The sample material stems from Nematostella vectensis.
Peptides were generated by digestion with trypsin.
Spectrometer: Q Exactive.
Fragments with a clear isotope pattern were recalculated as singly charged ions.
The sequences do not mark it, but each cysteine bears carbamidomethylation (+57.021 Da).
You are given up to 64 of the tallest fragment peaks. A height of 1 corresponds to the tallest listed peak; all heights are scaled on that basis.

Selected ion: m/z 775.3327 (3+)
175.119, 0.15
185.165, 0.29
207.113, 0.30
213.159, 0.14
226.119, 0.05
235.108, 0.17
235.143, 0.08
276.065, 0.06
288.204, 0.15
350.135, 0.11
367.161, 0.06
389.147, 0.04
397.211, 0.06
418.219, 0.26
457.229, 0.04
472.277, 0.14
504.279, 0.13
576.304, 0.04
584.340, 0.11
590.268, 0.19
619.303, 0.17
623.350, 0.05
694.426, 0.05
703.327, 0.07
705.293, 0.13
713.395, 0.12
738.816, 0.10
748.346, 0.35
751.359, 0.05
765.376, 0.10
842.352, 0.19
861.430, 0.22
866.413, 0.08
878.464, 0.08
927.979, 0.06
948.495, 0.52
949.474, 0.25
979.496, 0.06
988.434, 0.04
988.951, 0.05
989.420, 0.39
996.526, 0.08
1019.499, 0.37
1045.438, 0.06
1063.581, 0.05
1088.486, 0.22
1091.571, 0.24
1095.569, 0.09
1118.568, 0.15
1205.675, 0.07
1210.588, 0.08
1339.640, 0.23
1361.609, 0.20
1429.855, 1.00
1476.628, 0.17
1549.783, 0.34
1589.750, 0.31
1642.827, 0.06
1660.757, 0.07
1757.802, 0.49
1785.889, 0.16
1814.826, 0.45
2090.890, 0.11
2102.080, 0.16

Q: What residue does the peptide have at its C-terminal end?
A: Arginine, written R.

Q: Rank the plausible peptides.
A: {"YADCGPALDCIVFHDGDGWR": "99%"}

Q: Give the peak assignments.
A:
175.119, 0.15 y1
185.165, 0.29 ?
207.113, 0.30 a2
213.159, 0.14 ?
226.119, 0.05 internal GPA
235.108, 0.17 b2
235.143, 0.08 ?
276.065, 0.06 ?
288.204, 0.15 ?
350.135, 0.11 b3
367.161, 0.06 ?
389.147, 0.04 internal LDC
397.211, 0.06 internal PALD
418.219, 0.26 y3
457.229, 0.04 ?
472.277, 0.14 ?
504.279, 0.13 ?
576.304, 0.04 ?
584.340, 0.11 ?
590.268, 0.19 y5
619.303, 0.17 ?
623.350, 0.05 ?
694.426, 0.05 ?
703.327, 0.07 ?
705.293, 0.13 y6
713.395, 0.12 ?
738.816, 0.10 y12++
748.346, 0.35 ?
751.359, 0.05 ?
765.376, 0.10 ?
842.352, 0.19 y7
861.430, 0.22 ?
866.413, 0.08 ?
878.464, 0.08 ?
927.979, 0.06 ?
948.495, 0.52 ?
949.474, 0.25 ?
979.496, 0.06 ?
988.434, 0.04 ?
988.951, 0.05 ?
989.420, 0.39 y8
996.526, 0.08 ?
1019.499, 0.37 ?
1045.438, 0.06 y18++
1063.581, 0.05 ?
1088.486, 0.22 y9
1091.571, 0.24 ?
1095.569, 0.09 ?
1118.568, 0.15 ?
1205.675, 0.07 ?
1210.588, 0.08 ?
1339.640, 0.23 ?
1361.609, 0.20 y11
1429.855, 1.00 ?
1476.628, 0.17 y12
1549.783, 0.34 ?
1589.750, 0.31 ?
1642.827, 0.06 ?
1660.757, 0.07 y14
1757.802, 0.49 y15
1785.889, 0.16 ?
1814.826, 0.45 y16
2090.890, 0.11 ?
2102.080, 0.16 ?